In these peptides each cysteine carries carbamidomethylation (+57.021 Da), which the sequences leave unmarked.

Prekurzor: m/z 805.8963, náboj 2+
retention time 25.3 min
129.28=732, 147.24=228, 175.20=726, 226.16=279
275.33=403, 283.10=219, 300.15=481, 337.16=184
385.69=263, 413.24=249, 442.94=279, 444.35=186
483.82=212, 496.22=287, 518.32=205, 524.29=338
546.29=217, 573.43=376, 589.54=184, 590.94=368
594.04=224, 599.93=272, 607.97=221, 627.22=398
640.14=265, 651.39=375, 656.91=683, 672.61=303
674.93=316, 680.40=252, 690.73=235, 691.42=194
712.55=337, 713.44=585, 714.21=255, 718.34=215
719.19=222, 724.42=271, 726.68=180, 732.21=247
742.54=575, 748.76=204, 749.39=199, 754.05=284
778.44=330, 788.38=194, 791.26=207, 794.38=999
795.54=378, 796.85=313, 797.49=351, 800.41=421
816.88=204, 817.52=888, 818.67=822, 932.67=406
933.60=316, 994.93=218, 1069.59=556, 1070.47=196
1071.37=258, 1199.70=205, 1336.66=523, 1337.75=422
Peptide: GEILEHDPMAQDKK - 99%
Modifications: none
Elemental formula: C68H111N19O24S
Matched intensity: 34%
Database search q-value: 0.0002
Organism: Methylorubrum extorquens
Order not fixed by the main ion series: G1-I3, P8-M9, Q11-D12
Interpreted peaks:
ion	m/z
y1	147.24
y2	275.33
y4	518.32
y5	589.54
y7	817.52
y8	932.67
y9	1069.59
y10²⁺	599.93
b3	300.15
b4	413.24
b7	794.38
b12	1336.66
b5-H2O	524.29
a6	651.39
prec-H2O²⁺	796.85
b7 M+1	795.54
y9 M+1	1070.47
b12 M+1	1337.75

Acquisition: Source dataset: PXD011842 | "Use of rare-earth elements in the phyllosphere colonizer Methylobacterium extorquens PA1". Organism(s): Methylorubrum extorquens PA1. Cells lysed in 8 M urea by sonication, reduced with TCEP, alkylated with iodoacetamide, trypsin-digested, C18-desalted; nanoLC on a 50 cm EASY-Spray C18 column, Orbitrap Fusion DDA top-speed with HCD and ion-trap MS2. Recorded for this sample: strain: PA1; material: bacterial cells. The peptides result from digestion with trypsin. MS2 spectra: HCD, acquired on Orbitrap Fusion. Fragment tolerance: 0.5 m/z.